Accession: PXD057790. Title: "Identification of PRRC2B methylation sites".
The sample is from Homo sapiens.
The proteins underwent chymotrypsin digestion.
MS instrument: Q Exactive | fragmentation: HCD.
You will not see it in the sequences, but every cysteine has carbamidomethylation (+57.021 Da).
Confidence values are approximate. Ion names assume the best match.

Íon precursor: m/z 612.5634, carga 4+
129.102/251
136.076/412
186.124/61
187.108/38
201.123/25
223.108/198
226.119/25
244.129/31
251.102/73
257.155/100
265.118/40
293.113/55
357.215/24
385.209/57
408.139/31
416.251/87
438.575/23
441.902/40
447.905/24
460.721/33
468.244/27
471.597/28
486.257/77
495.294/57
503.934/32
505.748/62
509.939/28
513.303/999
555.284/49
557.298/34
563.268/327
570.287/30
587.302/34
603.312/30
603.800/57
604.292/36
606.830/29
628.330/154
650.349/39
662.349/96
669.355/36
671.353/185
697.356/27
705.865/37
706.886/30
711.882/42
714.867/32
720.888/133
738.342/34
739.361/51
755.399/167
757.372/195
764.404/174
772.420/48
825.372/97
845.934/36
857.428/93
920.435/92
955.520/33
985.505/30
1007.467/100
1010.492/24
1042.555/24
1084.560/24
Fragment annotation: 416.251 y4 | 513.303 y5 +P | 257.155 y5(2+) | 628.330 y6 +D | 757.372 y7 +E | 920.435 y8 +Y | 460.721 y8(2+) | 1007.467 y9 +S | 604.292 y11(2+) +TV | 357.215 b3 +LDK | 486.257 b4 +E | 587.302 b5 +T | 772.420 b7 +GK | 671.353 b13(2+) | 447.905 b13(3+) | 720.888 b14(2+) +V | 764.404 b15(2+) +S | 509.939 b15(3+) | 845.934 b16(2+) +Y | 129.102 y1-18 | 495.294 y5-18 | 739.361 y7-18 | 468.244 b4-18 | 755.399 b7-17 | 662.349 b13-18(2+) | 711.882 b14-18(2+) | 201.123 a2 | 186.124 internal-GK | 187.108 internal-VS | 223.108 internal-SY-28 | 244.129 internal-DK | 251.102 internal-SY | 265.118 internal-YE-28 | 293.113 internal-YE | 408.139 internal-YED | 570.287 internal-PKGDAT | 136.076 imm. Y
Leading candidate: LDKETGKPKGDATVSYEDPPTAK 0.99
Molecular formula: C106H171N27O39
Precursor mass error: +0.7 ppm
Explained intensity: 76%
Cleavages seen: 12 of 22
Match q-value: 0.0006
Precursor neutral mass: 2446.224 Da
Order not fixed by the main ion series: L1-K3, G6-K7, P8-A12, P20-K23